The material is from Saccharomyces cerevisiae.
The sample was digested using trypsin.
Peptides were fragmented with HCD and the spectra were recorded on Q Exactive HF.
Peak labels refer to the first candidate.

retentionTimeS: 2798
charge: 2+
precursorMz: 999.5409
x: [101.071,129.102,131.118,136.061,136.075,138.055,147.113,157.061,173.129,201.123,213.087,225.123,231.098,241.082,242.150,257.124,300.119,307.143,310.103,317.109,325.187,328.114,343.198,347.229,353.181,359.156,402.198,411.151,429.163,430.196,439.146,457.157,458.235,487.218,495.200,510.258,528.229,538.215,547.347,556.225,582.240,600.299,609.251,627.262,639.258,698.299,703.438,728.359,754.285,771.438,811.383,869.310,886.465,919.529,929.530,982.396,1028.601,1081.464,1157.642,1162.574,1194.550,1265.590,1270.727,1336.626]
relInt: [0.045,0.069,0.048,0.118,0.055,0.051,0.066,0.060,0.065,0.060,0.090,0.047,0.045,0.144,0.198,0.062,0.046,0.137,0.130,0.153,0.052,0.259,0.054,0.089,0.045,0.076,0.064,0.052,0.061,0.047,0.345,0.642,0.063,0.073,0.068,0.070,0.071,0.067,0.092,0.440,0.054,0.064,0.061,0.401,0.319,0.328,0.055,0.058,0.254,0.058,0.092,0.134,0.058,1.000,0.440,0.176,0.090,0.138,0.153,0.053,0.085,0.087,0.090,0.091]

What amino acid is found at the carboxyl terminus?
Lysine, written K.

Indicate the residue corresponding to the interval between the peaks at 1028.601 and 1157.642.
Spacing 129.041 -> glutamate (E), residue mass 129.043.

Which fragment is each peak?
147.113 y1 +K | 347.229 y3 +SI | 547.347 y5 +TV | 703.438 y7 +GV | 929.530 y9 +PE | 1028.601 y10 +V | 1157.642 y11 +E | 1270.727 y12 +I | 242.150 b2 +IQ | 343.198 b3 +T | 600.299 b5 +EQ | 728.359 b6 +Q | 129.102 y1-H2O | 225.123 b2-NH3 | 325.187 b3-H2O | 101.071 Imm-Q

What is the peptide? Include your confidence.
IQTEQQIEVPEGVTVSIK, 99%

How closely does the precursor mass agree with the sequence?
The error is -0.4 ppm, given a calculated m/z of 999.5413.

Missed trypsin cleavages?
No, none.

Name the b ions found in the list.
b2, b3, b5 and b6.

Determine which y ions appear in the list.
y1, y3, y5, y7, y9, y10, y11 and y12.